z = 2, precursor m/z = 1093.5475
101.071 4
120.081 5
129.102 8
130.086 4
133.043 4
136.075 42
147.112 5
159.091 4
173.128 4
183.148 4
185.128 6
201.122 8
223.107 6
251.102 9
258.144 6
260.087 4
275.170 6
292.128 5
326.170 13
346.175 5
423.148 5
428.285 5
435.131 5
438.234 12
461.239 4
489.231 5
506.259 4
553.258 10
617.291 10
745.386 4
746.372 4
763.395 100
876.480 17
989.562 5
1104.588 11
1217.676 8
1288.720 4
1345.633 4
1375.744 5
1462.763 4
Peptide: ISYSGDTSSAIDIIPLDYQK
Confidence: 0.99
Other contenders: -
Mods: none
Calculated mass: 2185.0790 Da
Mass error: +0.6 ppm
Explained intensity: 90%
Backbone bonds with an ion: 13 of 19
Precursor neutral mass: 2185.080 Da
Order not fixed by the main ion series: I1-S2, Y3-T7, P15-L16
Interpreted peaks: 763.40 y6, 136.08 immonium Y, 876.48 y7, 326.17 int PLD, 438.23 y3, 1104.59 y9, 617.29 int PLDYQ, 553.26 y4, 251.10 int SY, 1217.68 y10, 201.12 b2, 129.10 y1-H2O, 275.17 y2, 185.13 int AI, 223.11 int SY-CO, 258.14 y2-NH3, 989.56 y8, 292.13 int YQ, 346.18 b3-H2O, 489.23 int PLDY, 1375.74 y12, 147.11 y1, 423.15 int YSGD, 1288.72 y11, 173.13 a2, 130.09 y1-NH3, 745.39 y6-H2O, 1462.76 y13, 260.09 int SGD, 746.37 y6-NH3, 101.07 immonium Q

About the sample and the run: Proteins were proteolysed with trypsin. Data were collected with HCD fragmentation on Q Exactive HF.